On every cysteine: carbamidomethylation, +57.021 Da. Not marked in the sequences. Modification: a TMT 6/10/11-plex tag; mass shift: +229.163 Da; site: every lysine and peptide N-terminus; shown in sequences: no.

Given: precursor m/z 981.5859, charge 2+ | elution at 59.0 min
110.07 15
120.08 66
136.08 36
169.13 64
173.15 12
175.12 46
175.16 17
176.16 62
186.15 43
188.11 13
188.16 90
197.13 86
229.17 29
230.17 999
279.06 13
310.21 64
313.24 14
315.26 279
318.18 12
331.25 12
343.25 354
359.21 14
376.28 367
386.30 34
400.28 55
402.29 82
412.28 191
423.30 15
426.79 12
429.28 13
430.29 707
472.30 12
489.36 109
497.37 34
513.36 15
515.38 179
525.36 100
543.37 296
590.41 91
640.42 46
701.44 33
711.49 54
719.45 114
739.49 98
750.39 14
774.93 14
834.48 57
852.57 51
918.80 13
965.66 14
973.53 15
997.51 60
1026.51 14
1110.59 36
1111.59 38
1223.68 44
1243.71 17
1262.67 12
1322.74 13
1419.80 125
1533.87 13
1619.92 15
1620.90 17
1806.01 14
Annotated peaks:
* 169.13 = internal PV-CO
* 197.13 = internal PV
* 230.17 = cleaved tag
* 279.06 = internal M[Dioxidation]D
* 310.21 = internal LPV
* 315.26 = a1
* 343.25 = b1
* 376.28 = y1
* 402.29 = a2
* 412.28 = b2-H2O
* 423.30 = internal LPVI
* 430.29 = b2
* 489.36 = y2
* 515.38 = a3
* 525.36 = b3-H2O
* 543.37 = b3
* 590.41 = y3
* 640.42 = b4
* 701.44 = y4-H2O
* 711.49 = a5
* 719.45 = y4
* 739.49 = b5
* 834.48 = y5
* 852.57 = b6
* 965.66 = b7
* 997.51 = y6
* 1110.59 = y7
* 1111.59 = y7 isotope
* 1223.68 = y8
* 1243.71 = b9
* 1322.74 = y9
* 1419.80 = y10
* 1619.92 = y12
Suggested sequence: ISLPVILM[Dioxidation]DETLK - 90%
Monoisotopic mass: 1961.1524 Da
Precursor error: +2.4 ppm
Matched intensity: 86%
Source protein: Sarcoplasmic/endoplasmic reticulum calcium ATPase 2 (Atp2a2, O55143)
Residues: 972-984
Order not fixed by the main ion series: none

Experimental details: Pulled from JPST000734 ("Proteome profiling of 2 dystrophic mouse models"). The sample is from Mus musculus. Sample details: strain: C57BL/6 background; material: tibialis anterior muscle; health: mixed: healthy and Duchenne muscular dystrophy models; time: 80 weeks of age; multiplexed genotypes: wild type, mdx, mdx52 (3 mice each); fraction: IEF fraction 44. The enzyme used for digestion was trypsin. The fragmentation method was HCD, and the measurements were made on Q Exactive.